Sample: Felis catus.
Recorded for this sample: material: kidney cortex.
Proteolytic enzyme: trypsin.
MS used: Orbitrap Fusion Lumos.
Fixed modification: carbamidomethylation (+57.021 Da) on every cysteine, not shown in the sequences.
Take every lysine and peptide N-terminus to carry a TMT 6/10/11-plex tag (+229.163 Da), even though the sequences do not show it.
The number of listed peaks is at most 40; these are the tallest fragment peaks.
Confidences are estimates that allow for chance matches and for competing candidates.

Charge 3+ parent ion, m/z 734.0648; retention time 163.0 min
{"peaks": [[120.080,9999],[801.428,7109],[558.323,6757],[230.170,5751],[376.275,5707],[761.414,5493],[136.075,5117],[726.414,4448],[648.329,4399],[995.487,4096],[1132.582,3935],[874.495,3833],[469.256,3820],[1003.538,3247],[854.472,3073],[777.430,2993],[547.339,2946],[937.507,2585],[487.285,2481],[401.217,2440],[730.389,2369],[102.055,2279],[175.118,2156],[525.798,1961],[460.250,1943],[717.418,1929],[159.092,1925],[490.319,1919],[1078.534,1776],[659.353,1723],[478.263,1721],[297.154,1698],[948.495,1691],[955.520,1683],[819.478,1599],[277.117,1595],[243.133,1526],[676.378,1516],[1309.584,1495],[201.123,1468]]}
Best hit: WAAPAQTLEEIISTVGER - 99%
PTMs: only the fixed ones | Elemental formula: C95[13C]4H159N24[15N]O31 | Precursor error: -0.6 ppm | Matched intensity: 46% | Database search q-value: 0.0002 | Precursor neutral mass: 2199.173 Da | Order taken from the database: W1-A2, P4-A5, S13-T14, V15-E17
Peaks accounted for: 175.118 = y1, 460.250 = y4, 648.329 = y6, 761.414 = y7, 874.495 = y8, 1003.538 = y9, 1132.582 = y10, 487.285 = b2, 558.323 = b3, 726.414 = b5, 854.472 = b6, 955.520 = b7, 937.507 = b7-H2O, 297.154 = internal-PAQ, 102.055 = imm E, 159.092 = imm W, 230.170 = whole tag